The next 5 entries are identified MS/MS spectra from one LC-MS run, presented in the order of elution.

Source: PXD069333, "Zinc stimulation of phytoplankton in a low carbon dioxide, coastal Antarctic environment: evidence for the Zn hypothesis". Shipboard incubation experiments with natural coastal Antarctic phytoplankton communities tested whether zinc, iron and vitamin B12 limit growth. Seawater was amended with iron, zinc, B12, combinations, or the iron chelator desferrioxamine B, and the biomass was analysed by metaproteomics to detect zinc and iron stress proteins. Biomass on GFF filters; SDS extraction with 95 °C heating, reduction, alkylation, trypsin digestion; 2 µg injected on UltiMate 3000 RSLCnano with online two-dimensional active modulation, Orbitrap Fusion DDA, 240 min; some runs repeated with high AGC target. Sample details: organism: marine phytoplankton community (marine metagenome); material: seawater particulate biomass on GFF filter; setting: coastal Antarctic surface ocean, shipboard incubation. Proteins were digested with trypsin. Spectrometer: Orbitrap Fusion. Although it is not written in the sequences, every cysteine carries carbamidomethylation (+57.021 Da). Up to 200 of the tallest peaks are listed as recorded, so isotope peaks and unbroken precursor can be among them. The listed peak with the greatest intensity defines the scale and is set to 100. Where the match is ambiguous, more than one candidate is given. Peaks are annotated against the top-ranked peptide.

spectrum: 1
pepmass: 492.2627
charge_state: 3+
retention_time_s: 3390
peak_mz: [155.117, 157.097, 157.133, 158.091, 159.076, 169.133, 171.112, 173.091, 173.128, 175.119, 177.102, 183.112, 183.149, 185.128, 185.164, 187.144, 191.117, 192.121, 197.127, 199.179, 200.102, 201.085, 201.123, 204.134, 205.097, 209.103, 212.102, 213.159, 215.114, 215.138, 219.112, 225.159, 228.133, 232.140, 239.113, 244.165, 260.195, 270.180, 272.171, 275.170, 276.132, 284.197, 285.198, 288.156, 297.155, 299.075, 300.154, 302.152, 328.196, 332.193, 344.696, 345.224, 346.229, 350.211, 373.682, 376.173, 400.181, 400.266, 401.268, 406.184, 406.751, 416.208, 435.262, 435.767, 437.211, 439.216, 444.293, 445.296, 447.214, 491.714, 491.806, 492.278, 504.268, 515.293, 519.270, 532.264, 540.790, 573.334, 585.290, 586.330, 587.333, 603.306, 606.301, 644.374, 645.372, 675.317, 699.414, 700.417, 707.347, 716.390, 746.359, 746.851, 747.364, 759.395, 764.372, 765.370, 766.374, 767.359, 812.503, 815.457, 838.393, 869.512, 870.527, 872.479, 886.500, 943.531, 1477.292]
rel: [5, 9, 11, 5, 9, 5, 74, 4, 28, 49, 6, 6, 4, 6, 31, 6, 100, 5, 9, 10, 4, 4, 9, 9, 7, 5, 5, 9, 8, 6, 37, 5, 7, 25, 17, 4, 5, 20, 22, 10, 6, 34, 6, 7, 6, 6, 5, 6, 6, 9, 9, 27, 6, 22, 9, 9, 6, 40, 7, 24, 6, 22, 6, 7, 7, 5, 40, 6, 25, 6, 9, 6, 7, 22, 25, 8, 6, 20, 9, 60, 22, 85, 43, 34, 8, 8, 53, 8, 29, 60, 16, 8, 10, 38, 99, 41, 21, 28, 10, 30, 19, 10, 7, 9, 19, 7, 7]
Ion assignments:
mz,ion
175.12,y1 +R
232.14,y2 +G
345.22,y3 +L
444.29,y4 +V
573.33,y5 +E
644.37,y6 +A
759.40,y7 +D
872.48,y8 +I
943.53,y9 +A
540.79,y10++ +H
157.10,b2 +GV
532.26,b5 +THH
603.31,b6 +A
302.15,b6++
716.39,b7 +I
416.21,b8++ +D
158.09,y1-NH3
215.11,y2-NH3
328.20,y3-NH3
585.29,b6-H2O
504.27,a5
270.18,int VLG
300.15,int AID
376.17,int THH
437.21,int HAID
346.23,y3 iso1
445.30,y4 iso1
645.37,y6 iso1
Possible peptides: {"GVTHHAIDAEVLGR": 0.99}
Formula: C63H103N21O20
Calculated monoisotopic mass: 1473.7688 Da
Matched intensity: 29%
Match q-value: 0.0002
Neutral mass: 1473.766 Da

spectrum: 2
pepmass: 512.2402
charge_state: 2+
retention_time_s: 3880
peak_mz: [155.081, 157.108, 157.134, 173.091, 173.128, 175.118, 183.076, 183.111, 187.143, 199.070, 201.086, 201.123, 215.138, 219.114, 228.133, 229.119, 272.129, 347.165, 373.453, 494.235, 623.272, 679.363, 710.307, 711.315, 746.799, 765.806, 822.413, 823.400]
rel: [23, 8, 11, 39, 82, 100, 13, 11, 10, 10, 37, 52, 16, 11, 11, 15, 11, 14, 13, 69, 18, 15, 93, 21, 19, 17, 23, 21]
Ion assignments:
mz,ion
175.12,y1 +R
347.17,y3 +GD
494.24,y4 +F
623.27,y5 +E
710.31,y6 +S
823.40,y7 +L
201.09,b2 +EA
157.11,y1-H2O
272.13,y2-H2O
183.08,b2-H2O
173.09,a2
173.13,int LS-CO
183.11,int LS-H2O
201.12,int LS
711.32,y6 iso1
Possible peptides: {"EALSEFGDR": 0.99}
Formula: C43H66N12O17
Calculated monoisotopic mass: 1022.4669 Da
Matched intensity: 75%
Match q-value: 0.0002
Neutral mass: 1022.466 Da

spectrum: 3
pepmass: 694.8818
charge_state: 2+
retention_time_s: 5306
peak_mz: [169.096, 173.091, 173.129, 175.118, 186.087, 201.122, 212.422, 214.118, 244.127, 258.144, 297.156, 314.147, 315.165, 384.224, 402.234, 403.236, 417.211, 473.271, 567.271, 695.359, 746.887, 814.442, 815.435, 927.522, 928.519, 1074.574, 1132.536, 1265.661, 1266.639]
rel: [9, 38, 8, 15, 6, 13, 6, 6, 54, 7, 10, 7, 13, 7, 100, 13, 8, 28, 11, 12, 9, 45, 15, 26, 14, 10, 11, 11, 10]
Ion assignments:
mz,ion
402.23,y4
473.27,y5 +A
814.44,y9
927.52,y10 +L
1074.57,y11 +F
173.09,b2 +TA
244.13,b3 +A
315.17,b4 +A
384.22,y4-H2O
297.16,b4-H2O
169.10,int AP
186.09,int GQ
214.12,int AAA
403.24,y4 iso1
928.52,y10 iso1
Possible peptides: {"TAAAFLGGQVAPGTK": 0.99}
Formula: C62H101N17O19
Calculated monoisotopic mass: 1387.7460 Da
Matched intensity: 73%
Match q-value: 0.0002
Neutral mass: 1387.749 Da

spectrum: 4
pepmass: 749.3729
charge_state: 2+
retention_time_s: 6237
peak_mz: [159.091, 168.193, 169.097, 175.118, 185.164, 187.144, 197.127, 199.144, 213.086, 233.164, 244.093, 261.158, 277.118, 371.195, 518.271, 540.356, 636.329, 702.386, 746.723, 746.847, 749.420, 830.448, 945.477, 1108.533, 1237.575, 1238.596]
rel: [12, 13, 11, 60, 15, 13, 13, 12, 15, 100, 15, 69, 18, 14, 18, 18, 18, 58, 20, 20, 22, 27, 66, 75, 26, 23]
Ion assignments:
mz,ion
175.12,y1 +R
518.27,y4 +NTQ
702.39,y6 +AL
830.45,y7 +Q
945.48,y8 +D
1108.53,y9 +Y
1237.58,y10 +E
261.16,b2 +LF
233.16,a2
244.09,int DQ
277.12,int FE
Possible peptides: {"LFEYDQALNTQR": 0.99}
Formula: C66H100N18O22
Calculated monoisotopic mass: 1496.7260 Da
Matched intensity: 69%
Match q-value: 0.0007
Neutral mass: 1496.731 Da

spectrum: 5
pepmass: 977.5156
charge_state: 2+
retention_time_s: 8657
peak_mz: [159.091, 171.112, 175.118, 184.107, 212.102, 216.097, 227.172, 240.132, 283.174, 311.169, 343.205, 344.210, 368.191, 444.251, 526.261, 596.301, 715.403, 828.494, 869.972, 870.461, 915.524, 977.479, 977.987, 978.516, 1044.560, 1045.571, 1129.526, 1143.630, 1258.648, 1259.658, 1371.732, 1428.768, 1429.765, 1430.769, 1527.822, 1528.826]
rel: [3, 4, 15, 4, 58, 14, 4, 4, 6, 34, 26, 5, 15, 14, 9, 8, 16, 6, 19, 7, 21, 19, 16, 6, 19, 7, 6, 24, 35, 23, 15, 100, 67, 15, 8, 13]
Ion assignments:
mz,ion
175.12,y1 +R
343.21,y3 +PA
444.25,y4 +T
715.40,y7 +SLA
828.49,y8 +L
915.52,y9 +S
1044.56,y10 +E
1143.63,y11 +V
1258.65,y12 +D
1371.73,y13 +L
1428.77,y14 +G
1527.82,y15 +V
869.97,y17++ +PN
216.10,b2 +TN
526.26,b5 +PNV
171.11,int GL
184.11,int NP-CO
212.10,int NP
311.17,int PNV
368.19,int PNVG
596.30,int PNVGLD
344.21,y3 iso1
1045.57,y10 iso1
1259.66,y12 iso1
1429.77,y14 iso1
1430.77,y14 iso2
1528.83,y15 iso1
Possible peptides: {"TNPNVGLDVESLSLATPAR": 0.99}
Formula: C83H140N24O30
Calculated monoisotopic mass: 1953.0167 Da
Matched intensity: 89%
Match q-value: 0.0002
Neutral mass: 1953.017 Da